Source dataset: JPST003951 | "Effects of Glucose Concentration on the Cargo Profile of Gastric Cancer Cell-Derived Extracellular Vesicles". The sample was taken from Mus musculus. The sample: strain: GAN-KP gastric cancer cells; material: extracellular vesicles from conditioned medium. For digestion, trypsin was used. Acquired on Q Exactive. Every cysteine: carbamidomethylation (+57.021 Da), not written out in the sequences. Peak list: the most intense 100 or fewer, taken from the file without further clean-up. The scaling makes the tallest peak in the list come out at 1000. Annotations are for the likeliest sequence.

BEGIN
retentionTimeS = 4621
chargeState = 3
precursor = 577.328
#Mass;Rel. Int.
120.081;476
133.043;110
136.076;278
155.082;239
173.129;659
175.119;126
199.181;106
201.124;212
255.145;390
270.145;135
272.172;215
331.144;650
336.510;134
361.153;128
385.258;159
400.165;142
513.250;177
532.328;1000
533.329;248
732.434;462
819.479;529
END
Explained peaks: [(175.119, "y1 +R"), (272.172, "y2 +P"), (385.258, "y3 +L"), (532.328, "y4 +F"), (732.434, "y6 +SI"), (819.479, "y7 +S"), (201.124, "b2 +SL"), (361.153, "b3 +C"), (255.145, "y2-NH3"), (400.165, "b4-H2O"), (513.250, "b5-H2O"), (173.129, "a2"), (155.082, "int. PG"), (331.144, "int. LCG"), (120.081, "imm F"), (133.043, "imm C(cam)"), (533.329, "y4 13C")]
Rank 1: SLCGLIPGLSSIFLPR
Reliability: 99%
Molecular formula: C79H132N20O21S; Calculated monoisotopic mass: 1728.9597 Da; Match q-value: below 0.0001; From protein: Zinc transporter 6 (Slc30a6, Q8BJM5); Species: Mus musculus; Precursor neutral mass: 1728.962 Da; Order taken from the database: S1-L2, G4-L9, S11-I12